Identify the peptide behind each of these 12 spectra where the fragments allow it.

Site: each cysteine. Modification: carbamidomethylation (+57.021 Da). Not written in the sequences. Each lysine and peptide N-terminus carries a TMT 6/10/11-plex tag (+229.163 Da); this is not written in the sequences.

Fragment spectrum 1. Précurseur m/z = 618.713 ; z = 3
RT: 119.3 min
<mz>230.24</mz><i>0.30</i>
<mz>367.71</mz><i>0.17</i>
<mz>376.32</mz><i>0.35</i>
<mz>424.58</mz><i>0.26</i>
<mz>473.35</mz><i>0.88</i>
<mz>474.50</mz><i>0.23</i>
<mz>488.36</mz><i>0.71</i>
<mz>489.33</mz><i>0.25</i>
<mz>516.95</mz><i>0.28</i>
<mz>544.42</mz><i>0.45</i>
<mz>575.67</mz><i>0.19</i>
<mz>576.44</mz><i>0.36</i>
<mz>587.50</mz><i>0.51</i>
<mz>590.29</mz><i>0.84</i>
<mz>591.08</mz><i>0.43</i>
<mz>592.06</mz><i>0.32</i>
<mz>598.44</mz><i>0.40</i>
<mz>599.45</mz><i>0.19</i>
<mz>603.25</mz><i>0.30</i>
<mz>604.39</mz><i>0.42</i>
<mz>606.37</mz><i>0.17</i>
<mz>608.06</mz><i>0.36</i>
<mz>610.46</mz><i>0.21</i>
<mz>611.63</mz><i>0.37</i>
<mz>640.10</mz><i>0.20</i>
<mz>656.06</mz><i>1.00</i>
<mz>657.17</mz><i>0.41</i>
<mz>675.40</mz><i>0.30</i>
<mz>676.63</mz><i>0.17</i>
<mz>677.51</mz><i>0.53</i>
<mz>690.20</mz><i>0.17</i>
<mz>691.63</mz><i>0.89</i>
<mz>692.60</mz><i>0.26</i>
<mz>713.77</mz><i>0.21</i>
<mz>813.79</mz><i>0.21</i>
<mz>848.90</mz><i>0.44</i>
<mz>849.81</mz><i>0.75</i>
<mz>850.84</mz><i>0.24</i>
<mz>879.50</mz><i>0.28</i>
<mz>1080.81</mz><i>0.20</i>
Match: KFLQGFMAPK
Confidence: 99%
Mods: only the fixed ones
Ion assignments: 367.71 (b2++) | 376.32 (y1) | 424.58 (b3++) | 473.35 (y2) | 474.50 (y2 iso1) | 488.36 (b4++) | 516.95 (b5++) | 544.42 (y3) | 587.50 (b1) | 590.29 (b6++) | 656.06 (b7++) | 675.40 (y4) | 691.63 (b8++) | 879.50 (y6)

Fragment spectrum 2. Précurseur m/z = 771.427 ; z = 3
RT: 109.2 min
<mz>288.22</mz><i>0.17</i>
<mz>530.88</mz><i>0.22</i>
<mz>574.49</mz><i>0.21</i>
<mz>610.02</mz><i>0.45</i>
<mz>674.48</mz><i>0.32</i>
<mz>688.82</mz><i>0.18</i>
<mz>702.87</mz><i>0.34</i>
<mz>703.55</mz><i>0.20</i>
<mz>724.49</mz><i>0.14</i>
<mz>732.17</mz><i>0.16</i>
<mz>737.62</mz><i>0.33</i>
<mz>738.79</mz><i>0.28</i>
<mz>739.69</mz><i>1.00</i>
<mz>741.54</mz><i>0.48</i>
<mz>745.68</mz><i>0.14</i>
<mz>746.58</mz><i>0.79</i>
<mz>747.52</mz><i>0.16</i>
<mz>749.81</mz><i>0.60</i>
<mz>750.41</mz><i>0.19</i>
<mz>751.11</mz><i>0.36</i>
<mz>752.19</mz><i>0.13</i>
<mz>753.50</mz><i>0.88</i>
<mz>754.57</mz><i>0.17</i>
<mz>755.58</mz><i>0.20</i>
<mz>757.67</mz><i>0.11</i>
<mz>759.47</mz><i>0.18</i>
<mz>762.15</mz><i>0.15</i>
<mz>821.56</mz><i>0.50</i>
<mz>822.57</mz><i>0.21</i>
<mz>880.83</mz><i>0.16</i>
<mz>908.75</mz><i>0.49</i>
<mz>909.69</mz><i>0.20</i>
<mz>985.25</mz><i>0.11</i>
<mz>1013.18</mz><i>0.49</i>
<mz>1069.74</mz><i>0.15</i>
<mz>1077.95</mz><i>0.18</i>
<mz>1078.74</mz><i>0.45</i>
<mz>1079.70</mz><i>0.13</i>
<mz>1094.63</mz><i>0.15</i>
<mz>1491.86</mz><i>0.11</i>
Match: NTEKESAWSPPPIEIR
Confidence: 99%
Mods: only the fixed ones
Ion assignments: 288.22 (y2) | 530.88 (b5++) | 574.49 (b3 or b6++) | 610.02 (b7++) | 702.87 (b8++) | 724.49 (y6) | 737.62 (b9-H2O++) | 746.58 (b9++) | 821.56 (y7) | 822.57 (y7 iso1) | 908.75 (y8) | 909.69 (y8 iso1) | 985.25 (y15++) | 1013.18 (b14++) | 1069.74 (b15++) | 1094.63 (y9) | 1491.86 (b9)

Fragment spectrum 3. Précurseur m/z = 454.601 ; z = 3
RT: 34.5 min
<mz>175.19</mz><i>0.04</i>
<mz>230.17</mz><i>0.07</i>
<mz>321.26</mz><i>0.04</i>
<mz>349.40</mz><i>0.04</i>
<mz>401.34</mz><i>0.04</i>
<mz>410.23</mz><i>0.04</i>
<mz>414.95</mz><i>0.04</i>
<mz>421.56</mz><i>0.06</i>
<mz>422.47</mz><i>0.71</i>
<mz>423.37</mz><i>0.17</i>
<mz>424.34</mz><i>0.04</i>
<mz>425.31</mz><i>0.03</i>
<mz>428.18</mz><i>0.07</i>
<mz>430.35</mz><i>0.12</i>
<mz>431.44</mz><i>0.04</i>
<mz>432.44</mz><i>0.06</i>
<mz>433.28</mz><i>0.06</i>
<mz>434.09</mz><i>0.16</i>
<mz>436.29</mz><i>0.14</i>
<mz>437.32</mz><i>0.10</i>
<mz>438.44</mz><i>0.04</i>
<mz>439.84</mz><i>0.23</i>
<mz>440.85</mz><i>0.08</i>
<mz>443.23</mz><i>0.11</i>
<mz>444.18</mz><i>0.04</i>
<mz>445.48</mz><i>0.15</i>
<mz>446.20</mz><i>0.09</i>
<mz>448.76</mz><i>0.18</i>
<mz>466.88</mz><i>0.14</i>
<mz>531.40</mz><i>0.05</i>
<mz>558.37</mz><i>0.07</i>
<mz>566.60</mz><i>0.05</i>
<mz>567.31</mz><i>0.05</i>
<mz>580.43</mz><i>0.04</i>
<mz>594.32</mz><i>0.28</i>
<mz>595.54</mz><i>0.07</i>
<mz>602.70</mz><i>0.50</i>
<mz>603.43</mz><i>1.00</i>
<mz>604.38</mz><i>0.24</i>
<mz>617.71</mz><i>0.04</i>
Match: AEQTGNKR
Confidence: 90%
Mods: only the fixed ones
Ion assignments: 175.19 (y1) | 430.35 (b2) | 431.44 (b2 iso1) | 448.76 (precursor-H2O+++) | 466.88 (y6++) | 531.40 (y7++) | 558.37 (b3) | 594.32 (b7++)

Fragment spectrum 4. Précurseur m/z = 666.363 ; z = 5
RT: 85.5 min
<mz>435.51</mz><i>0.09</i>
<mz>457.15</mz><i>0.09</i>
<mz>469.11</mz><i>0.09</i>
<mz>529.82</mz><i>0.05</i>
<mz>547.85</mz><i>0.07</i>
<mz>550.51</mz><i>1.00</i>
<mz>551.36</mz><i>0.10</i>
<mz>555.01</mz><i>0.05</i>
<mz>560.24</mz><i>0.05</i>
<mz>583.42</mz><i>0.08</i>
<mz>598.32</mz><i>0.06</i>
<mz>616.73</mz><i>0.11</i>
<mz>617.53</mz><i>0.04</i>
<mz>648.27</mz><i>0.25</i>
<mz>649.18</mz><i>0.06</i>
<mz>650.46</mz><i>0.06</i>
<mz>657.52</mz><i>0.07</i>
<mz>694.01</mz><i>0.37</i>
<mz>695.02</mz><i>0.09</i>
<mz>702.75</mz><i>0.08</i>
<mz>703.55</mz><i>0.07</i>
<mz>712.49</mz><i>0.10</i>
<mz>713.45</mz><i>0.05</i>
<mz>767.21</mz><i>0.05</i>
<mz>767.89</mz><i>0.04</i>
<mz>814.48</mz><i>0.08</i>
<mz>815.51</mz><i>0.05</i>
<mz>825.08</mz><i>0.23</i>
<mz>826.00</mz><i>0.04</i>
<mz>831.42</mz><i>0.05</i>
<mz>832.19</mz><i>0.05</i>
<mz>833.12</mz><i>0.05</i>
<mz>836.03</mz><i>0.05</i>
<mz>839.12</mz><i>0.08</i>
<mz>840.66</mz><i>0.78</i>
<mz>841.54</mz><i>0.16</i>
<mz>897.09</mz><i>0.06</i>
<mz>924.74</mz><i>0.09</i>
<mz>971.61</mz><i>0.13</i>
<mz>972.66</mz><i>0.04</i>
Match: SAPLSQDTKPPVPQEEAGQDHPPSK
Confidence: 90%
Mods: only the fixed ones
Ion assignments: 457.15 (a3) | 550.51 (y13+++) | 560.24 (y3) | 598.32 (b4) | 648.27 (y16+++ or y10++) | 694.01 (b9++) | 712.49 (y11++) | 825.08 (y13++) | 839.12 (y19+++) | 840.66 (b12++) | 971.61 (y16++)

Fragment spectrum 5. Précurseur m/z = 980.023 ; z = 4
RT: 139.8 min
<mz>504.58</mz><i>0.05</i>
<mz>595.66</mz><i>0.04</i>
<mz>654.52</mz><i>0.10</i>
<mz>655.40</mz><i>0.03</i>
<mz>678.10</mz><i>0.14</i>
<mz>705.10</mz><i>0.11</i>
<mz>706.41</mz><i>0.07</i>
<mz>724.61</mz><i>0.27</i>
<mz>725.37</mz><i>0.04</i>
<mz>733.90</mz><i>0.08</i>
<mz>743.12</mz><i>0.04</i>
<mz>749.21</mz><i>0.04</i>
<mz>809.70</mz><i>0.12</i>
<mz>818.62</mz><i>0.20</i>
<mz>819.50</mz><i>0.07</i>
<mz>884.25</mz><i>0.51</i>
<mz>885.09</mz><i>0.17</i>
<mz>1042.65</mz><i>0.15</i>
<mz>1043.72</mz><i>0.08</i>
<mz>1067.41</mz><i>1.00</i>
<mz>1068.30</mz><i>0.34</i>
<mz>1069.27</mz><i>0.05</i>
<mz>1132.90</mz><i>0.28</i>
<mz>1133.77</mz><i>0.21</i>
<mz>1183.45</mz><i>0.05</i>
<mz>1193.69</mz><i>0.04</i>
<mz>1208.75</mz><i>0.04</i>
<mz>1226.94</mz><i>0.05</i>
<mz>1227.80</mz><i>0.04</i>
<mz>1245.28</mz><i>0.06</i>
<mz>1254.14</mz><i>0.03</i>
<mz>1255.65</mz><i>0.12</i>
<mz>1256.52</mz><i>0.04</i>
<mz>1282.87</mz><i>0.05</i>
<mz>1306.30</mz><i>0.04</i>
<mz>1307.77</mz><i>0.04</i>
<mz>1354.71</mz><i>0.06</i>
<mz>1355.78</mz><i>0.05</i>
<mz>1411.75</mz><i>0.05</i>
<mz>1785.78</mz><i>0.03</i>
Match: NVIATETSYVTGSTMPPTTVILGPSQPQSLIVTER
Confidence: 90%
Mods: only the fixed ones
Ion assignments: 654.52 (b10++) | 678.10 (y12++) | 705.10 (b11++) | 706.41 (y13++) | 1042.65 (y9) | 1043.72 (y9 iso1) | 1067.41 (y20++) | 1132.90 (y21++) | 1183.45 (y22++) | 1208.75 (b9) | 1226.94 (y23++) | 1255.65 (y24++) | 1307.77 (b10) | 1354.71 (y12) | 1355.78 (y12 iso1) | 1411.75 (y13)

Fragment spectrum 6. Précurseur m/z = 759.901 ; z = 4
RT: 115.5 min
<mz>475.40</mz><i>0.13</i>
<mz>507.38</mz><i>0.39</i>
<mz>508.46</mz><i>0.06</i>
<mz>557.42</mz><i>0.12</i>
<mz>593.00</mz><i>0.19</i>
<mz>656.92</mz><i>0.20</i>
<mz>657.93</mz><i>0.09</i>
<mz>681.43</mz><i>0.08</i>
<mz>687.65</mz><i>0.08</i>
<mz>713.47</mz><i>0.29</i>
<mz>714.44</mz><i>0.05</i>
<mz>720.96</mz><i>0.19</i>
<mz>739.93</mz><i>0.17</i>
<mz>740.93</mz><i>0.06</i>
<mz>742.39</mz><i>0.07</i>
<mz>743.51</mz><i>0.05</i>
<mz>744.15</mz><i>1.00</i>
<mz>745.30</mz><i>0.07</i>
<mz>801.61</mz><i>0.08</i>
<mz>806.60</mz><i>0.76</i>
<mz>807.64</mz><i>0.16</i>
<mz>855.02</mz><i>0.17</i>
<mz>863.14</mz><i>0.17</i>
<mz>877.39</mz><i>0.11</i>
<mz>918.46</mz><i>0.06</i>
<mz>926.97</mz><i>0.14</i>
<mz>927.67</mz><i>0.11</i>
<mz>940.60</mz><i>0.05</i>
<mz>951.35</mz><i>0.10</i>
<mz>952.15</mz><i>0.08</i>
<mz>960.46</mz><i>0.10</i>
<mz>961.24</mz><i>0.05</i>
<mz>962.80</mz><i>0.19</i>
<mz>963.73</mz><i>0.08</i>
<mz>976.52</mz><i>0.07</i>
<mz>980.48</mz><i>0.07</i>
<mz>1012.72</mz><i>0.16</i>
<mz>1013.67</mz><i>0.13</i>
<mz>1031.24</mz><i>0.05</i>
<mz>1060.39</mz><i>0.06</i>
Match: M(+15.99)EGGGAEVHAQLPSLEGDLRGPDVK
Confidence: 99%
Mods: oxidation on M1
Ion assignments: 475.40 (y2) | 507.38 (y7++) | 557.42 (b9++) | 593.00 (b10++) | 656.92 (b11++) | 713.47 (b12++) | 720.96 (y18+++) | 744.15 (y5) | 745.30 (y5 iso1) | 806.60 (y13++) | 863.14 (y14++) | 877.39 (b7) | 962.80 (y16++) | 976.52 (b8) | 1012.72 (b18++) | 1031.24 (y17++)

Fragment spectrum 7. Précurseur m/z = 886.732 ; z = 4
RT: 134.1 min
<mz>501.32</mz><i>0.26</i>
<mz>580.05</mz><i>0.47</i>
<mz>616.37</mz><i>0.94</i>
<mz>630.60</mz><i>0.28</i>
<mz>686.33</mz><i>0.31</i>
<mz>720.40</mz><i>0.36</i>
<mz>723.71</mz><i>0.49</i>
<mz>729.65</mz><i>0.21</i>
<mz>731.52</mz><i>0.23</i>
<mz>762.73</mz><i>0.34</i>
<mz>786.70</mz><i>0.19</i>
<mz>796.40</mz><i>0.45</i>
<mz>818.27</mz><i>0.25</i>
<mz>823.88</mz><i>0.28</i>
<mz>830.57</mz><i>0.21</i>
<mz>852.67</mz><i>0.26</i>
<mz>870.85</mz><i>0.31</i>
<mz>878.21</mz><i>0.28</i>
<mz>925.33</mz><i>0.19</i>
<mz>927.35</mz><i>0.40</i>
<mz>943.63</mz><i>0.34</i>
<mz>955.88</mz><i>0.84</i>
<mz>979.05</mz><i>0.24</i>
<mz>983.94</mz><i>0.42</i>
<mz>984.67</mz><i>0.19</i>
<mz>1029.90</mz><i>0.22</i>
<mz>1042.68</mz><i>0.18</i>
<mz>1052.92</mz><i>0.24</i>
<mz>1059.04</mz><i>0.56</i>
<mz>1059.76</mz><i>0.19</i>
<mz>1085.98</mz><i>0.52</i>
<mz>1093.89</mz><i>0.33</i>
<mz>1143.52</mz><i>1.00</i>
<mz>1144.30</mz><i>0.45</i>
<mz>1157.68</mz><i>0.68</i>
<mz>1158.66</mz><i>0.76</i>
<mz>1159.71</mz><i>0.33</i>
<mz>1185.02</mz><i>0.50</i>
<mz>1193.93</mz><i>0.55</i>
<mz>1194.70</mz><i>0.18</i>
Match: VHIQGAQVESQEVTIHSIVTPEFVDLSVPR
Confidence: 90%
Mods: only the fixed ones
Ion assignments: 580.05 (y10++) | 630.60 (y11++) | 686.33 (y6) | 729.65 (b18+++) | 762.73 (b19+++) | 796.40 (b20+++) | 818.27 (b13++) | 925.33 (b15++) | 955.88 (y17++) | 984.67 (b16-H2O++) | 1029.90 (b26+++) | 1093.89 (b18++) | 1143.52 (b19++) | 1158.66 (y10) | 1159.71 (y10 iso1) | 1193.93 (b20++)

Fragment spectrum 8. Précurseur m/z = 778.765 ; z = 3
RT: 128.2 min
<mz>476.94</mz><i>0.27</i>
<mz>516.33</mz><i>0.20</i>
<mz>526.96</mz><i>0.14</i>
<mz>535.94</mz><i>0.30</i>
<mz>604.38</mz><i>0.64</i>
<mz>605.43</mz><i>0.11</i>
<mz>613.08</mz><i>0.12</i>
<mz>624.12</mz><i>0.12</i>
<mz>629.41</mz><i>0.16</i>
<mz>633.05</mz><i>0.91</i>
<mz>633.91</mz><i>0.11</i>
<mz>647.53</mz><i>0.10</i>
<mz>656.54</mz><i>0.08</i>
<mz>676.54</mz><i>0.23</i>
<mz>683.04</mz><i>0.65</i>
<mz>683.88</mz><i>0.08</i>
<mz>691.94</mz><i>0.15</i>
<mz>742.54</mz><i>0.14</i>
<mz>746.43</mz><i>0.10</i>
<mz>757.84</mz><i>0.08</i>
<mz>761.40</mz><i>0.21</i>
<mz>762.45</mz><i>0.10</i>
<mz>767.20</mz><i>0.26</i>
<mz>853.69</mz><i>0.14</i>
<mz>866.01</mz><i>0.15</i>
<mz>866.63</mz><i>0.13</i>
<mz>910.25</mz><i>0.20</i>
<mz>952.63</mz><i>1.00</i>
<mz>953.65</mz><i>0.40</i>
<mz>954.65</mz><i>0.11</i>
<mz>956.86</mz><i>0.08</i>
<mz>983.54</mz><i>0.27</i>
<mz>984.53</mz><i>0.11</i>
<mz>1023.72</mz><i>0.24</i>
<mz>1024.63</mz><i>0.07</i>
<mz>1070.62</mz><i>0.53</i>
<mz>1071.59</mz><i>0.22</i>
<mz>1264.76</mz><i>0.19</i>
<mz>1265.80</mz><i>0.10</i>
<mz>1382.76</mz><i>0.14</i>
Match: CLTPPGQSPGSAPIIININR
Confidence: 90%
Mods: only the fixed ones
Ion assignments: 476.94 (y8++) | 516.33 (y4) | 535.94 (b8++) | 604.38 (b3) | 605.43 (b3 iso1) | 613.08 (b10++) | 624.12 (y12-H2O++) | 629.41 (y5) | 633.05 (y12++) | 647.53 (b11-H2O++) | 656.54 (b11++) | 676.54 (y13++) | 683.04 (b12-H2O++) | 691.94 (b12++) | 742.54 (y6) | 853.69 (b15++) | 866.01 (y17++) | 910.25 (b16++) | 952.63 (y8) | 953.65 (y8 iso1) | 983.54 (b7) | 984.53 (b7 iso1) | 1023.72 (y9 or b18++) | 1070.62 (b8) | 1071.59 (b8 iso1) | 1264.76 (y12) | 1265.80 (y12 iso1) | 1382.76 (b12)

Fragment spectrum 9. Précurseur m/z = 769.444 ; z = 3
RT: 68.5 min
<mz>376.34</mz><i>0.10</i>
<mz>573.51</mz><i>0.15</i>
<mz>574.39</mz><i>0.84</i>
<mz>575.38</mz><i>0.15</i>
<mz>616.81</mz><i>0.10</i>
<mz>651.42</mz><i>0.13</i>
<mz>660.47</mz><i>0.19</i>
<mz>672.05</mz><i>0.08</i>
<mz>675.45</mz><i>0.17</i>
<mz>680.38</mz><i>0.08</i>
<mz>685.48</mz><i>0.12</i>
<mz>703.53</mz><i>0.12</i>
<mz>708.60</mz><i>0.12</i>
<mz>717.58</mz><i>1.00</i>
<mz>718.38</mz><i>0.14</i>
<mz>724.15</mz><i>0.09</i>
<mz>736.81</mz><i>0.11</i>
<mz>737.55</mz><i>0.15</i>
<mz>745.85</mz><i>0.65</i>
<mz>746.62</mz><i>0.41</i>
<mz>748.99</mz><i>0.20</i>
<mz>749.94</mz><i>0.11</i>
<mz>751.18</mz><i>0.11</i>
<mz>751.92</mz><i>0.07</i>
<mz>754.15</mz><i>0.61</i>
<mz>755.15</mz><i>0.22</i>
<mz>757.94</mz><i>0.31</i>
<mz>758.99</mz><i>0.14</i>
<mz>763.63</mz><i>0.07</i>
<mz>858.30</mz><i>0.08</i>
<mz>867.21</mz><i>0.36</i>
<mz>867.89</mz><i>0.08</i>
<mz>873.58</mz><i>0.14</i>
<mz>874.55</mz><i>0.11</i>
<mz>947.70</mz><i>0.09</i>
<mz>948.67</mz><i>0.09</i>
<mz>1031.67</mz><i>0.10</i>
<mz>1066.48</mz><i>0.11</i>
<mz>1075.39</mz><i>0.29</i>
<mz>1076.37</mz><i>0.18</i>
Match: KSVSSPTSSNTPTPTK
Confidence: 98%
Mods: only the fixed ones
Ion assignments: 376.34 (y1) | 573.51 (b7++) | 574.39 (y3) | 575.38 (y3 iso1) | 616.81 (b8++) | 651.42 (b9-H2O++) | 660.47 (b9++) | 675.45 (y4) | 680.38 (y11++) | 708.60 (b10-H2O++) | 717.58 (b10++) | 724.15 (y12++) | 763.63 (precursor-H2O+++) | 867.21 (b13++) | 873.58 (y6) | 947.70 (b5)

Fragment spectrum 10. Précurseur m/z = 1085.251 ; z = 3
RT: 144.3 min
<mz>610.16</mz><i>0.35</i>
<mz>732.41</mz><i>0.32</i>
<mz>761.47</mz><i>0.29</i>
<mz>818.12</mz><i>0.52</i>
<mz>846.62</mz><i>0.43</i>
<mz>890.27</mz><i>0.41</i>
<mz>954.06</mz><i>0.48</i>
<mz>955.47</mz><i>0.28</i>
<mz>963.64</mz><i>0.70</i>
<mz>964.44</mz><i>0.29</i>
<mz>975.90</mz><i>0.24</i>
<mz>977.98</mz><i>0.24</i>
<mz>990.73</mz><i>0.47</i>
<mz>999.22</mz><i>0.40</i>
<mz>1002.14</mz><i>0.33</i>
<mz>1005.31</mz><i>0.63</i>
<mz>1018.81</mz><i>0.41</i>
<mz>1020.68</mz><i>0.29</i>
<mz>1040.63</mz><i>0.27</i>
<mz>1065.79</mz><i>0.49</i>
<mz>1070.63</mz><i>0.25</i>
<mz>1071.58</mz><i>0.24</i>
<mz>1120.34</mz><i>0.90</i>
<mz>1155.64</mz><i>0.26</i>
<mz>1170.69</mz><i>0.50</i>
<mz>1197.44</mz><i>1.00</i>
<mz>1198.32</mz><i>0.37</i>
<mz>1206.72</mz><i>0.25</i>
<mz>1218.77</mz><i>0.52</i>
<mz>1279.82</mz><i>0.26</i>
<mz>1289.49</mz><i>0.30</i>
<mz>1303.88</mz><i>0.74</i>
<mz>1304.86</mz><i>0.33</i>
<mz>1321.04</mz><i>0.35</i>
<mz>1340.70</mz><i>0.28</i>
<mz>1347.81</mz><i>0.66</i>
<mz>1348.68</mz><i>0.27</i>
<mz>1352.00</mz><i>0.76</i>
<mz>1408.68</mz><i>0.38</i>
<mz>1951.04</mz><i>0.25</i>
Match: TGIFPLNFVEPVEDYPTSGANVLSTK
Confidence: 90%
Mods: only the fixed ones
Ion assignments: 954.06 (y16++) | 955.47 (b7-NH3) | 975.90 (b15++) | 1018.81 (y8 or y17++) | 1206.72 (y10) | 1218.77 (b9) | 1289.49 (b22++) | 1303.88 (y11 or y22++) | 1347.81 (b10) | 1348.68 (b10 iso1) | 1951.04 (b15)

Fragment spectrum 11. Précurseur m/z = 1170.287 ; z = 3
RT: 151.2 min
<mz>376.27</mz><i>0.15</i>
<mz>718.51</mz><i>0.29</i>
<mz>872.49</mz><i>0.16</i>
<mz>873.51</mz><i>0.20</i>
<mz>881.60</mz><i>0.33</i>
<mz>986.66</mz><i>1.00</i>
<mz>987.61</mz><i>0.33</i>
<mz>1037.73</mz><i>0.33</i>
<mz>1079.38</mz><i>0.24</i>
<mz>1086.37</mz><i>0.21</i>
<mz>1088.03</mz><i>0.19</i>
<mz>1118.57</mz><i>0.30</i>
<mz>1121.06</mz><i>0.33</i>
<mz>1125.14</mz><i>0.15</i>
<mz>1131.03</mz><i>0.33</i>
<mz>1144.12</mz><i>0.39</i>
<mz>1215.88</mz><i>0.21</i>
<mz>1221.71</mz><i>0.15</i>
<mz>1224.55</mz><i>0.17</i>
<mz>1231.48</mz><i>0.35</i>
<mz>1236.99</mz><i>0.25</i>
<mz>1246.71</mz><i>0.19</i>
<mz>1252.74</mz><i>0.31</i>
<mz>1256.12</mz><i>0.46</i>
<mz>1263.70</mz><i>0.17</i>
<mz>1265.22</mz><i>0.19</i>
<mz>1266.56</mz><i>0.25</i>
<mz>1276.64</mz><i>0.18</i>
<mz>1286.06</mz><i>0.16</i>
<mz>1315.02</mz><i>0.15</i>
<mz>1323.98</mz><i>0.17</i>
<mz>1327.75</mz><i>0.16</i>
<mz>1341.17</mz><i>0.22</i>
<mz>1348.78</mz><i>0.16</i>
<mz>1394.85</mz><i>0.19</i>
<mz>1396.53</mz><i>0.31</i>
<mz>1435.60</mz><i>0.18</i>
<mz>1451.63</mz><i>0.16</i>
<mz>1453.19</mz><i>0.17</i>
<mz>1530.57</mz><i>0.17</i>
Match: DSNTILLPSNPGDVTSMVAQAMGVYGALTK
Confidence: 60%
Ion assignments: 376.27 (y1) | 718.51 (y5) | 873.51 (b6) | 881.60 (y6) | 986.66 (b7 or b17++) | 1037.73 (y8) | 1221.71 (y10-H2O) | 1236.99 (b22++) | 1256.12 (b23-H2O++) | 1265.22 (b23++) | 1315.02 (b24++) | 1396.53 (b25++) | 1530.57 (y28-H2O++)

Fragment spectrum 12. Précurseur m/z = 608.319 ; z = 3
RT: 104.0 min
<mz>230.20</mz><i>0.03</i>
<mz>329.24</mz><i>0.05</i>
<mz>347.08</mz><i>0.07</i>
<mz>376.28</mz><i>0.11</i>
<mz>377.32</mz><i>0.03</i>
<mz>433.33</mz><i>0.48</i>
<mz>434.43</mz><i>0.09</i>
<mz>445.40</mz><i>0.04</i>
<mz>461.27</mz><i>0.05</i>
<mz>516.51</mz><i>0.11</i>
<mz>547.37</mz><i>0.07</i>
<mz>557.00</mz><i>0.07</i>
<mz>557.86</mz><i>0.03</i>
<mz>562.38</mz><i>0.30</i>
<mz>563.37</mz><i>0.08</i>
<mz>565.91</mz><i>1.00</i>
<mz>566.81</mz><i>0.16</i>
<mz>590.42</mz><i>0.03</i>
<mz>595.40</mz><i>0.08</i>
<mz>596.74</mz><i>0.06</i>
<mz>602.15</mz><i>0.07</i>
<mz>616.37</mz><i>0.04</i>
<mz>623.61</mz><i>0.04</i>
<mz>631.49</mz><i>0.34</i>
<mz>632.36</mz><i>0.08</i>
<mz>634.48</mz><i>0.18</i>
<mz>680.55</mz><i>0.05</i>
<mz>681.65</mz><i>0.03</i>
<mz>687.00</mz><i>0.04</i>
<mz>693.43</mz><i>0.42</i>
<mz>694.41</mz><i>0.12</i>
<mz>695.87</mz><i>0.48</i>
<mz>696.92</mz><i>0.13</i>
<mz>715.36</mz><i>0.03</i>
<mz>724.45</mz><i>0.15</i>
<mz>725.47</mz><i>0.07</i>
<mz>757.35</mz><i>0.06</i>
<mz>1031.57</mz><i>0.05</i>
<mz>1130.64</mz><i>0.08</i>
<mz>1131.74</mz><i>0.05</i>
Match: VSMSPGDQVMEGK
Confidence: 99%
Mods: only the fixed ones
Ion assignments: 329.24 (b1) | 376.28 (y1) | 377.32 (y1 iso1) | 433.33 (y2) | 434.43 (y2 iso1) | 516.51 (b8++) | 547.37 (b3) | 557.00 (b9-H2O++) | 562.38 (y3) | 563.37 (y3 iso1) | 565.91 (b9++) | 595.40 (y9++) | 616.37 (b4-H2O) | 631.49 (b10++) | 634.48 (b4) | 687.00 (b11-H2O++) | 693.43 (y4) | 694.41 (y4 iso1) | 695.87 (b11++) | 715.36 (b12-H2O++) | 724.45 (b12++) | 1031.57 (b8) | 1130.64 (b9) | 1131.74 (b9 iso1)

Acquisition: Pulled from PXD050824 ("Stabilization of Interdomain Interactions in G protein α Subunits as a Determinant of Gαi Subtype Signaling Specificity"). The sample was prepared from Homo sapiens. Digested with trypsin. The measurements used Orbitrap Fusion as the mass spectrometer and CID for fragmentation. The fragment scans are low resolution (about ±0.5 m/z).